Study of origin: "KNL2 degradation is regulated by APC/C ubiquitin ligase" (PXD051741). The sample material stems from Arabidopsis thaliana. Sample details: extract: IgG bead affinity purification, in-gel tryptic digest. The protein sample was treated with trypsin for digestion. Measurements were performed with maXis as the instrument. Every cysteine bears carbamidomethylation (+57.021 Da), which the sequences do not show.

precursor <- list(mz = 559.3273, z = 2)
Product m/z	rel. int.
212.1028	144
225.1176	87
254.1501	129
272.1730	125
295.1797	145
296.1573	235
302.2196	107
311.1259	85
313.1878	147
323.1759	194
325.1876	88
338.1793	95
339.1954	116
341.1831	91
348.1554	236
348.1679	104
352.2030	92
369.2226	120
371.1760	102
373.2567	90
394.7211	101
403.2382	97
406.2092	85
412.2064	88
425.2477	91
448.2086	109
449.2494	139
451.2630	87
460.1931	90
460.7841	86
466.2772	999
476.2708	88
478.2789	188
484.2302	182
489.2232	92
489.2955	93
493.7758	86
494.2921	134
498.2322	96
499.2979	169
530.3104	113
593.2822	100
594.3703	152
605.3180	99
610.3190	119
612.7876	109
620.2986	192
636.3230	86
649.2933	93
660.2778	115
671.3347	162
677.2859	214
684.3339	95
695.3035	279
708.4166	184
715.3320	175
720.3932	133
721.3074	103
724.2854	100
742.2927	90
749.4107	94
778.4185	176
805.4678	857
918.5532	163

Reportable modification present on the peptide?
No, nothing to report.

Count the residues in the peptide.
It contains 10 residues.

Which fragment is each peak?
272.1730: y2, 369.2226: y3, 466.2772: y4, 594.3703: y5, 708.4166: y6, 805.4678: y7, 403.2382: y7++, 918.5532: y8, 313.1878: b3, 449.2494: y4-NH3, 394.7211: y7-NH3++, 451.2630: y8-NH3++, 295.1797: b3-H2O, 296.1573: b3-NH3, 325.1876: internal-LPN

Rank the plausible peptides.
1) QALPNKPPPR (almost certain, 99%)

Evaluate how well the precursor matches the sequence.
Taking 559.3275 as the calculated m/z, the error equals -0.3 ppm.

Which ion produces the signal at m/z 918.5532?
m/z 918.5532: y8, the last 8 residues (LPNKPPPR), charge 1+.

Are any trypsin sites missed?
It has none.

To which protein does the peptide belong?
Appr-1-p processing enzyme family protein (At1g69340, Q94JV1), residues 289 to 298 (shared; other genes: 2).